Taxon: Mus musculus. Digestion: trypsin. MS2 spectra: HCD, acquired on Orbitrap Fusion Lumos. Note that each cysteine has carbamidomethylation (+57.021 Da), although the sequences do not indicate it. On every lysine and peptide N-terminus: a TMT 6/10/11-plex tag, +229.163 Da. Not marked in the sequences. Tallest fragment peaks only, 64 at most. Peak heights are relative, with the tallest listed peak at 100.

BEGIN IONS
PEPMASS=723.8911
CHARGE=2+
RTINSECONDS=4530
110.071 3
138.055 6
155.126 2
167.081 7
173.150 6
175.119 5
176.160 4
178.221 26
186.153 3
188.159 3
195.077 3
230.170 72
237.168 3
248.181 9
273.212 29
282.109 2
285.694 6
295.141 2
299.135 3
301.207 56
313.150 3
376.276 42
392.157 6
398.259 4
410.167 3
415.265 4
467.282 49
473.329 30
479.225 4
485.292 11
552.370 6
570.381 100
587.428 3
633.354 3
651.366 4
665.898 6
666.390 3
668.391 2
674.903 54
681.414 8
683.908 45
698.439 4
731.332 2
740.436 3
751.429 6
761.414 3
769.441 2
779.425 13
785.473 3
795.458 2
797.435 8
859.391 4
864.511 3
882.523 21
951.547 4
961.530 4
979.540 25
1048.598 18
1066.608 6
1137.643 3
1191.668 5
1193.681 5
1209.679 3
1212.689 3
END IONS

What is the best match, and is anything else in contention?
APS[Phospho]PSQPPK, probability 99%

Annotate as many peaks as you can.
230.170 [cleaved tag]; 273.212 [a(1)]; 295.141 [PSQ-H2O internal]; 301.207 [b(1)]; 313.150 [PSQ internal]; 376.276 [y(1)]; 398.259 [b(2)]; 467.282 [b(3)-H3PO4]; 473.329 [y(2)]; 552.370 [y(3)-H2O]; 570.381 [y(3)]; 651.366 [b(5)-H3PO4]; 674.903 [parent-H3PO4^2]; 681.414 [y(4)-NH3]; 698.439 [y(4)]; 731.332 [b(5)-H2O]; 779.425 [b(6)-H3PO4]; 785.473 [y(5)]; 859.391 [b(6)-H2O]; 864.511 [y(6)-H2O]; 882.523 [y(6)]; 951.547 [y(7)-H3PO4]; 1048.598 [y(8)-H3PO4]

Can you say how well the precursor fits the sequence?
-0.6 ppm, based on a calculated m/z of 723.8915.

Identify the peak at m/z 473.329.
m/z 473.329 is y(2): the last 2 residues (PK), charge 1+.

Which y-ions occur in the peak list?
y1, y2, y3, y4, y5 and y6.

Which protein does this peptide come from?
Sister chromatid cohesion protein PDS5 homolog B (Pds5b, Q4VA53), residues 1379 to 1387.